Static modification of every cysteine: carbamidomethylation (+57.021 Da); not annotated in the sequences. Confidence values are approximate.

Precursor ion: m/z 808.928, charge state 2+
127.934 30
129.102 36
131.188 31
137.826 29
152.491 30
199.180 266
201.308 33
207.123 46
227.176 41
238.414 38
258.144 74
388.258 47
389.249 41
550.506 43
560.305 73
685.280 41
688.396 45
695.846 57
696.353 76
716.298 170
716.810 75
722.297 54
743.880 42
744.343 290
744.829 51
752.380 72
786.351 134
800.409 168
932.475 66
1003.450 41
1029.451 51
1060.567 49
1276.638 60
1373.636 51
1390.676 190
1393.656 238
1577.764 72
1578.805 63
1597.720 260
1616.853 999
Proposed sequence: IINTDKDEKGDLQK
Assignment confidence: 99%
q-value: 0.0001; Precursor neutral mass: 1615.841 Da; Order not shown by the fragments: T4-D5, G10-D11, L12-K14
What each peak is:
1616.853 → precursor+
199.180 → a2+
1390.676 → y12+
800.409 → b7+
696.353 → y12++ isotope
258.144 → y2-NH3+
560.305 → y5+
752.380 → y13++
932.475 → y8+
1276.638 → y11+
695.846 → y12++
1373.636 → y12-NH3+
1060.567 → y9+
388.258 → y3+
688.396 → y6+
743.880 → y13-NH3++
227.176 → b2+
129.102 → y1-H2O+

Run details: The study's record names Spodoptera frugiperda and Trichoplusia ni. Sample conditions: strain: High Five; material: cells; extract: tryptic peptides, high pH reversed-phase prefractionated; method: MaxQuant Andromeda peak list, HCD FTMS. enzyme=trypsin. Note that fragments of known charge are reported as if singly charged.